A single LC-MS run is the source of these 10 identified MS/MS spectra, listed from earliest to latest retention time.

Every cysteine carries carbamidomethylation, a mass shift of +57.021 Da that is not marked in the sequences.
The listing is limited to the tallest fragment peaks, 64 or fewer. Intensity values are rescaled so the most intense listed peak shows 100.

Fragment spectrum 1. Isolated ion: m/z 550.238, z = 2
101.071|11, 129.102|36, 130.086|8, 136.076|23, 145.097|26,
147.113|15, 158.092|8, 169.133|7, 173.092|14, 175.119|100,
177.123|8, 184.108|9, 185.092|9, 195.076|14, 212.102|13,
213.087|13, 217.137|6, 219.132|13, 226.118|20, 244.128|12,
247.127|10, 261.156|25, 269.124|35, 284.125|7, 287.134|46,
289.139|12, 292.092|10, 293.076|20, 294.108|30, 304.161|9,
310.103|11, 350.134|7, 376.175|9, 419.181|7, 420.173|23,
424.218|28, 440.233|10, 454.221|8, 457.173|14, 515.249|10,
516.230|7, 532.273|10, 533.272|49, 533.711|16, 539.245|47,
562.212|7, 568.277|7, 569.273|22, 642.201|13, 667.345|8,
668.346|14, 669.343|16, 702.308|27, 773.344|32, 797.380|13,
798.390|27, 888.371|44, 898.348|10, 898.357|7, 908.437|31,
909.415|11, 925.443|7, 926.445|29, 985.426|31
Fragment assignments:
- 147.113: y1 +K
- 261.156: y2 +N
- 424.218: y3 +Y
- 539.245: y4 +D
- 702.308: y5 +Y
- 773.344: y6 +A
- 888.371: y7 +D
- 985.426: y8 +P
- 212.102: b2 +NP
- 129.102: y1-H2O
- 130.086: y1-NH3
- 244.128: y2-NH3
- 195.076: b2-NH3
- 310.103: b3-NH3
- 184.108: a2
- 284.125: int(PDA)
- 350.134: int(DAY)
- 562.212: int(PDAYD)
- 136.076: Y immonium
Putative peptide: NPDAYDYNK, probability 0.99
Calculated monoisotopic mass: 1098.4618 Da
Bonds covered: 8 of 8
Precursor neutral mass: 1098.461 Da
Order not shown by the fragments: none

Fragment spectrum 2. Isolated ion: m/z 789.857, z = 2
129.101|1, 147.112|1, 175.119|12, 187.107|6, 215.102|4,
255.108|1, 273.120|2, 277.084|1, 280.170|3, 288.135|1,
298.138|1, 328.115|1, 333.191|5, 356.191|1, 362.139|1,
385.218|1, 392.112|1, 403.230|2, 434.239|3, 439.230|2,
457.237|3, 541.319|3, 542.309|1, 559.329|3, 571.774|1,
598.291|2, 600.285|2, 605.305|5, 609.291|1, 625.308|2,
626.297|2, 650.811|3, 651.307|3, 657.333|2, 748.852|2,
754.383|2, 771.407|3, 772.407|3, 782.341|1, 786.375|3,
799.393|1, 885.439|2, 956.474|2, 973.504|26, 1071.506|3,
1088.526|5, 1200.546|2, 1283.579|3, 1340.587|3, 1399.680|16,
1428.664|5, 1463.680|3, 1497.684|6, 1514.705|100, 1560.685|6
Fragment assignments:
- 175.119: y1 +R
- 403.230: y3 +LD
- 559.329: y4 +R
- 973.504: y8
- 1088.526: y9 +D
- 609.291: y10(2+) +E
- 1463.680: y12 +VM[+15.9949]
- 215.102: b2 +DV
- 362.139: b3 +M[+15.9949]
- 273.120: y2-NH3
- 385.218: y3-H2O
- 541.319: y4-H2O
- 542.309: y4-NH3
- 657.333: y5-NH3
- 786.375: y6-NH3
- 885.439: y7-NH3
- 956.474: y8-NH3
- 1071.506: y9-NH3
- 1200.546: y10-NH3
- 600.285: y10-H2O(2+)
- 1399.680: y12-CH4SO
- 298.138: b3-CH4SO
- 1340.587: b12-CH4SO
- 187.107: a2
- 392.112: int(M[+15.9949]ED)
Putative peptide: DVM[+15.9949]EDAVEDRLDR, probability 0.99
Calculated monoisotopic mass: 1577.6992 Da
Bonds covered: 8 of 12
Precursor neutral mass: 1577.699 Da
Order not shown by the fragments: A6-D9, L11-D12

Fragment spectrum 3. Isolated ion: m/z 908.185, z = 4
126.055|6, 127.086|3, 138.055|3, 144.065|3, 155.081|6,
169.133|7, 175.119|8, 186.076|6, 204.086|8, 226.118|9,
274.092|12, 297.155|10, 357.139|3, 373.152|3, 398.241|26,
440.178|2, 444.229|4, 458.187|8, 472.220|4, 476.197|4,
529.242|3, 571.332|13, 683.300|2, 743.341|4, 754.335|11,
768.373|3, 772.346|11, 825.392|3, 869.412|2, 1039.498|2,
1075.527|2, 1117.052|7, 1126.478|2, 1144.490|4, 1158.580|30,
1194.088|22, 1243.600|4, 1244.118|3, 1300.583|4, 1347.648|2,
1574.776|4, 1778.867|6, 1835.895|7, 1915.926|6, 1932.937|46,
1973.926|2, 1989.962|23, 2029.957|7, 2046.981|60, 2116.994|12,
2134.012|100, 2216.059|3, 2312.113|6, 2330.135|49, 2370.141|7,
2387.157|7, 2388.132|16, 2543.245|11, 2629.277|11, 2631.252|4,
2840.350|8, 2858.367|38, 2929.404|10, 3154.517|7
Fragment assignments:
- 175.119: y1 +R
- 571.332: y5
- 1574.776: y15
- 1778.867: y17 +GF
- 1835.895: y18 +G
- 1932.937: y19 +P
- 1989.962: y20 +G
- 2046.981: y21 +G
- 2134.012: y22 +S
- 1117.052: y23(2+) +V
- 2330.135: y24 +P
- 2387.157: y25 +G
- 1194.088: y25(2+)
- 2543.245: y27 +GV
- 2858.367: y30 +PMS
- 2929.404: y31 +A
- 3154.517: y33 +PQ
- 476.197: b5
- 772.346: b8 +PQA
- 1144.490: b12
- 1300.583: b14 +VG
- 1915.926: y19-NH3
- 2029.957: y21-NH3
- 2116.994: y22-NH3
- 2216.059: y23-NH3
- 2312.113: y24-H2O
- 2370.141: y25-NH3
- 2840.350: y30-H2O
- 357.139: b4-H2O
- 458.187: b5-H2O
- 683.300: b7-H2O
- 754.335: b8-H2O
- 1126.478: b12-H2O
- 127.086: int(GP-CO)
- 155.081: int(GP)
- 226.118: int(PQ)
- 297.155: int(PQA)
- 373.152: int(PMSG)
- 472.220: int(PMSGV)
- 529.242: int(PMSGVG)
Putative peptide: TGSETPQAPMSGVGPVSGGPGGFGRGSQGANFEGPNKR, probability 0.90
Calculated monoisotopic mass: 3628.7077 Da
Bonds covered: 17 of 37
Precursor neutral mass: 3628.711 Da
Order not shown by the fragments: T1-T5, P6-Q7, P9-S11, G22-F23, G24-E33, G34-K37

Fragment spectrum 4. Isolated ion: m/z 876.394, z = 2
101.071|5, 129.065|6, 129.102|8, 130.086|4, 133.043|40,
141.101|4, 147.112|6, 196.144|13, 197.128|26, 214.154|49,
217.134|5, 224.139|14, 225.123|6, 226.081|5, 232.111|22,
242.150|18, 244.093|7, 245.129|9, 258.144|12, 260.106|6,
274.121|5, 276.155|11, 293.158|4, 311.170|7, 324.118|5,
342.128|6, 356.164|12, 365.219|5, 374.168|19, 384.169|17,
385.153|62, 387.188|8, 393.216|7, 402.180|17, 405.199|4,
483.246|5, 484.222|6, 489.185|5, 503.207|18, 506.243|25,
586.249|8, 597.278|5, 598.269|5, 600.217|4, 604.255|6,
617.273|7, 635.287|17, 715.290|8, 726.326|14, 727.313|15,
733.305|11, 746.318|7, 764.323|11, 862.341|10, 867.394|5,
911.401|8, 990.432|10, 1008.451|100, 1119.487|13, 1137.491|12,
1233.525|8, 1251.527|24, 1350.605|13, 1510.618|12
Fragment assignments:
- 147.112: y1 +K
- 276.155: y2 +E
- 405.199: y3 +E
- 506.243: y4 +T
- 635.287: y5 +E
- 764.323: y6 +E
- 911.401: y7 +F
- 1008.451: y8 +P
- 1137.491: y9 +E
- 1251.527: y10 +N
- 1350.605: y11 +V
- 1510.618: y12 +C
- 242.150: b2 +QL
- 402.180: b3 +C
- 129.102: y1-H2O
- 130.086: y1-NH3
- 258.144: y2-H2O
- 387.188: y3-H2O
- 617.273: y5-H2O
- 746.318: y6-H2O
- 990.432: y8-H2O
- 1119.487: y9-H2O
- 1233.525: y10-H2O
- 224.139: b2-H2O
- 225.123: b2-NH3
- 384.169: b3-H2O
- 385.153: b3-NH3
- 483.246: b4-H2O
- 484.222: b4-NH3
- 597.278: b5-H2O
- 598.269: b5-NH3
- 726.326: b6-H2O
- 727.313: b6-NH3
- 101.071: a1
- 214.154: a2
- 867.394: parent-H2O(2+)
- 217.134: int(PF-CO)
- 226.081: int(NE-H2O)
- 232.111: int(CV-CO)
- 244.093: int(NE)
- 245.129: int(PF)
- 260.106: int(CV)
- 274.121: int(LC)
- 374.168: int(EPF)
- 489.185: int(EETE)
- 733.305: int(PFEETE)
- 133.043: C(cam) immonium
Putative peptide: QLCVNEPFEETEEK, probability 0.99
Calculated monoisotopic mass: 1750.7720 Da
Bonds covered: 12 of 13
Precursor neutral mass: 1750.773 Da
Order not shown by the fragments: Q1-L2

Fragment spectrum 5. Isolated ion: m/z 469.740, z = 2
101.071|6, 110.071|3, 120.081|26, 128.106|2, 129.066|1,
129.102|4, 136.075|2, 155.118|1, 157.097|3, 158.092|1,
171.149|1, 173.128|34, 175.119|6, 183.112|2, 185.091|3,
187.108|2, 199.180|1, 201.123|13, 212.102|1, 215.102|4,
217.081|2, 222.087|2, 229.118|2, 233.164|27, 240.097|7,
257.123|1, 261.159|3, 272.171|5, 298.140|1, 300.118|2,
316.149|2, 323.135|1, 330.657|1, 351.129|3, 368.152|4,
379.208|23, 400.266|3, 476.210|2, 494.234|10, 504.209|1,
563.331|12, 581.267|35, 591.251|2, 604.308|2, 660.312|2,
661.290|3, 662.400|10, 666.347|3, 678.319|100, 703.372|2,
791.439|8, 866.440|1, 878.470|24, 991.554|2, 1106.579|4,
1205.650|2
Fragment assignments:
- 175.119: y1 +R
- 379.208: y3 +GF
- 494.234: y4 +D
- 581.267: y5 +S
- 678.319: y6 +P
- 261.159: b2 +LF
- 158.092: y1-NH3
- 660.312: y6-H2O
- 661.290: y6-NH3
- 330.657: y6-H2O(2+)
- 233.164: a2
- 157.097: int(PS-CO)
- 185.091: int(PS)
- 300.118: int(PSD)
- 504.209: int(PSDGF)
- 120.081: F immonium
Putative peptide: LFPSDGFR, probability 0.99
Calculated monoisotopic mass: 937.4658 Da
Bonds covered: 5 of 7
Precursor neutral mass: 937.465 Da
Order not shown by the fragments: L1-F2, G6-F7
Probably mixed in: TVVDLSEVYKPR [z=3] - b2 201.123, y2 272.171, y3 400.266, y4 563.331, y5 662.400, y6 791.439, y7 878.470, y8 991.554, y9 1106.579, y10 1205.650

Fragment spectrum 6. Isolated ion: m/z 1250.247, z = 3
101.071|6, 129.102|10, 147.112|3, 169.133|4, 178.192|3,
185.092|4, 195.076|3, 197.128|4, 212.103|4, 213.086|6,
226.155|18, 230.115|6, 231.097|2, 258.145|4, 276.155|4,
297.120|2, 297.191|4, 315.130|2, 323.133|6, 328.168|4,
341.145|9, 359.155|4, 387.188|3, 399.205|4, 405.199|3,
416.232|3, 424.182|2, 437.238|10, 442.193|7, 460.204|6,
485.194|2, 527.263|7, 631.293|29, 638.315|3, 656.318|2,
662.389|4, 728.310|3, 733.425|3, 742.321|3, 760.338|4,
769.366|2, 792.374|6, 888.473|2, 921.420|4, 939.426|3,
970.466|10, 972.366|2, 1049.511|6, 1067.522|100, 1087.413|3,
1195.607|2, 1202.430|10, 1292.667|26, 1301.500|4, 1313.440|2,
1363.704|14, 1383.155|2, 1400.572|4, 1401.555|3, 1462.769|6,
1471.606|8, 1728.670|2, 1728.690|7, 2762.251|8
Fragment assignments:
- 147.112: y1 +K
- 276.155: y2 +E
- 405.199: y3 +E
- 631.293: y5 +PE
- 760.338: y6 +E
- 970.466: y8 +PI
- 1067.522: y9 +P
- 1195.607: y10 +K
- 1292.667: y11 +P
- 1363.704: y12 +A
- 1462.769: y13 +V
- 231.097: b2 +ET
- 359.155: b3 +Q
- 460.204: b4 +T
- 656.318: b6 +PV
- 129.102: y1-H2O
- 258.145: y2-H2O
- 387.188: y3-H2O
- 742.321: y6-H2O
- 1049.511: y9-H2O
- 213.086: b2-H2O
- 341.145: b3-H2O
- 442.193: b4-H2O
- 638.315: b6-H2O
- 769.366: b7-H2O
- 2762.251: b25-NH3
- 169.133: int(PV-CO)
- 197.128: int(PV)
- 212.103: int(TQ-H2O)
- 226.155: int(PK)
- 230.115: int(TQ)
- 297.191: int(APK)
- 328.168: int(PVM)
- 399.205: int(PVMA)
- 437.238: int(PPIE)
- 527.263: int(PVMAQ)
- 662.389: int(PKPPIE)
- 728.310: int(PKEDEE)
- 101.071: Q immonium
Putative peptide: ETQTPVMAQPKEDEEEDDDVVAPKPPIEPEEEK, probability 0.90
Calculated monoisotopic mass: 3747.7197 Da
Bonds covered: 15 of 32
Precursor neutral mass: 3747.719 Da
Order not shown by the fragments: E1-T2, P5-V6, M7-V20, P26-I27, P29-E30

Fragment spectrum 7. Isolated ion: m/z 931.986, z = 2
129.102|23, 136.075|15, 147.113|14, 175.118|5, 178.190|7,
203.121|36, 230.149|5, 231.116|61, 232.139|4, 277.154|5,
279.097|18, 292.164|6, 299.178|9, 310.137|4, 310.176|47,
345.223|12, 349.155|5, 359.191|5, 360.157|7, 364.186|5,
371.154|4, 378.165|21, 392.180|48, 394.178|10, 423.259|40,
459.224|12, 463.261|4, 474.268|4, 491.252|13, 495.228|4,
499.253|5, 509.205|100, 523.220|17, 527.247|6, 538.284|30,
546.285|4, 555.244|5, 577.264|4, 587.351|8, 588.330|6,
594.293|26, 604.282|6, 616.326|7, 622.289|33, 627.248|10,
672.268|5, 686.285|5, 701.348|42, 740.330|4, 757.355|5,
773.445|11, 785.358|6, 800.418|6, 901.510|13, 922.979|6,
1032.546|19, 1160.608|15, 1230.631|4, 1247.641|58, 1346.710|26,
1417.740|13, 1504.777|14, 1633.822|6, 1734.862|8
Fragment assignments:
- 175.118: y1 +R
- 232.139: y2 +G
- 345.223: y3 +L
- 474.268: y4 +E
- 587.351: y5 +I
- 773.445: y7 +SV
- 901.510: y8 +Q
- 1032.546: y9 +M
- 1160.608: y10 +Q
- 1247.641: y11 +S
- 1346.710: y12 +V
- 1417.740: y13 +A
- 1504.777: y14 +S
- 1633.822: y15 +E
- 1734.862: y16 +T
- 230.149: b2 +KT
- 359.191: b3 +E
- 616.326: b6 +SAV
- 499.253: b5-H2O
- 588.330: a6
- 922.979: parent-H2O(2+)
Putative peptide: KTESAVSQMQSVIELGR, probability 0.99
Calculated monoisotopic mass: 1861.9568 Da
Bonds covered: 15 of 16
Precursor neutral mass: 1861.957 Da
Order not shown by the fragments: S11-V12

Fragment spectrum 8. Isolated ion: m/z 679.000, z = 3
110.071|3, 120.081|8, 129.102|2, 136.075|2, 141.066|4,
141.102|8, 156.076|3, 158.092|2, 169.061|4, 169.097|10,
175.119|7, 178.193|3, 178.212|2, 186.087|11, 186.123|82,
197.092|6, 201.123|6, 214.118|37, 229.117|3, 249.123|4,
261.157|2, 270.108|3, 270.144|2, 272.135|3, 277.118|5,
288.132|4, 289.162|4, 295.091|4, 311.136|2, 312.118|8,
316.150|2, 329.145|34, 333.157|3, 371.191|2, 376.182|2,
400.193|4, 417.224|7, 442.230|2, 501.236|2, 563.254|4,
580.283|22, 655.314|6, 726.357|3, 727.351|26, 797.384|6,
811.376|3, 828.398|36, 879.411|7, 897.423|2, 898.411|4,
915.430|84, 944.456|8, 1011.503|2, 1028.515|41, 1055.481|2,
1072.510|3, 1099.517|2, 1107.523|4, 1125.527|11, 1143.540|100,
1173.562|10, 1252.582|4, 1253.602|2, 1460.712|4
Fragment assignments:
- 261.157: y2 +NK
- 655.314: y5 +HQE
- 726.357: y6 +A
- 797.384: y7 +A
- 944.456: y8 +F
- 1072.510: y9 +Q
- 1173.562: y10 +T
- 1460.712: y13 +TSV
- 186.087: b2 +AN
- 333.157: b3 +F
- 129.102: y1-H2O
- 501.236: y4-NH3
- 1055.481: y9-NH3
- 169.061: b2-NH3
- 879.411: b16-NH3(2+)
- 158.092: a2
- 110.071: H immonium
- 120.081: F immonium
Putative peptide: ANFELTSVTQFAAHQENK, probability 0.90
Calculated monoisotopic mass: 2033.9807 Da
Bonds covered: 10 of 17
Precursor neutral mass: 2033.978 Da
Order not shown by the fragments: A1-N2, E4-L5, T6-V8, H14-E16, N17-K18

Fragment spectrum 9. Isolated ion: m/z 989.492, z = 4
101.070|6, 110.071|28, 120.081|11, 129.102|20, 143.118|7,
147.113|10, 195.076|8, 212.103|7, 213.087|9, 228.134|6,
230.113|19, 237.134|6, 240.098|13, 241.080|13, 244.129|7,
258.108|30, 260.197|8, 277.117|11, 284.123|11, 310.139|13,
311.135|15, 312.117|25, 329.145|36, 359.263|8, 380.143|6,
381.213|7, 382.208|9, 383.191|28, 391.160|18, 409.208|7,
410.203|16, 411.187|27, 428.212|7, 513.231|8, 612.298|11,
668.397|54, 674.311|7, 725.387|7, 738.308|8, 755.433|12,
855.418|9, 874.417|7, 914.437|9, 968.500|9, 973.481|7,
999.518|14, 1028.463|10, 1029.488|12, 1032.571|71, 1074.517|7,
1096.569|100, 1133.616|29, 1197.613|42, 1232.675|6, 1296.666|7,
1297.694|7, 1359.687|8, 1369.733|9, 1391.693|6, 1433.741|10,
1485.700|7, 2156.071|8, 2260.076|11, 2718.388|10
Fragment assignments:
- 147.113: y1 +K
- 260.197: y2 +L
- 359.263: y3 +V
- 668.397: y6 +PPD
- 755.433: y7 +S
- 999.518: y9 +PM[+15.9949]
- 1096.569: y10 +P
- 1197.613: y11 +T
- 1296.666: y12 +V
- 1433.741: y13 +H
- 258.108: b2 +QE
- 329.145: b3 +A
- 428.212: b4 +V
- 129.102: y1-H2O
- 1032.571: y10-CH4SO
- 1133.616: y11-CH4SO
- 240.098: b2-H2O
- 241.080: b2-NH3
- 311.135: b3-H2O
- 312.117: b3-NH3
- 410.203: b4-H2O
- 411.187: b4-NH3
- 914.437: b8-NH3
- 1028.463: b9-H2O
- 2260.076: b20-H2O
- 101.070: a1
- 230.113: a2
- 213.087: int(PD)
- 228.134: int(NL)
- 237.134: int(HV)
- 244.129: int(DK)
- 277.117: int(FE)
- 284.123: int(PGE)
- 310.139: int(PPD)
- 380.143: int(SYE)
- 391.160: int(FEN)
- 409.208: int(PPDV)
- 513.231: int(PGETQ)
- 612.298: int(PGETQV)
- 110.071: H immonium
- 120.081: F immonium
Putative peptide: QEAVFENLDKPGETQVISYEMLHVTPPM[+15.9949]SPPDVLK, probability 0.90
Calculated monoisotopic mass: 3953.9431 Da
Bonds covered: 13 of 34
Precursor neutral mass: 3953.939 Da
Order not shown by the fragments: Q1-E2, F5-L22, P27-M28, P30-D32

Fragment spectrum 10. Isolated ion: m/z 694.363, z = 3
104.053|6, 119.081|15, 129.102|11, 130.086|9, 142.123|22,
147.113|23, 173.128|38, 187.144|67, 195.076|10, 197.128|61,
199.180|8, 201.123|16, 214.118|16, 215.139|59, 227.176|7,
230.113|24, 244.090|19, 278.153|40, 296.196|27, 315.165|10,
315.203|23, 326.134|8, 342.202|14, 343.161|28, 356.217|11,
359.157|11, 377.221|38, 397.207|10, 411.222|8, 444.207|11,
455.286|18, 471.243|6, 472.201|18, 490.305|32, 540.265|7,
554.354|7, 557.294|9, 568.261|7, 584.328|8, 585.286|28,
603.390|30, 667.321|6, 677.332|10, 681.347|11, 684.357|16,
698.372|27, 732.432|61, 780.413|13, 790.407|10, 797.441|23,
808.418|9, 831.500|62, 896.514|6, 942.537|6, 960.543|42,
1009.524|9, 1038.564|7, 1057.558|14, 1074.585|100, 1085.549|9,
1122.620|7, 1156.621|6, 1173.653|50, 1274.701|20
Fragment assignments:
- 147.113: y1 +K
- 315.203: y3 +PA
- 1009.524: y9
- 1122.620: y10 +L
- 230.113: b2 +TQ
- 359.157: b3 +E
- 129.102: y1-H2O
- 130.086: y1-NH3
- 201.123: y2-NH3
- 104.053: M immonium
Putative peptide: TQEWGLMILDEVHTIPAK, probability 0.90
Calculated monoisotopic mass: 2080.0663 Da
Bonds covered: 6 of 17
Precursor neutral mass: 2080.067 Da
Order not shown by the fragments: T1-Q2, W4-I8, D10-I15, P16-A17

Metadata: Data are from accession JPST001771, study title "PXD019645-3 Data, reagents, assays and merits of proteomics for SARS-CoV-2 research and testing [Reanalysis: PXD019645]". The sample was digested using trypsin. Data were collected on Orbitrap Fusion Lumos.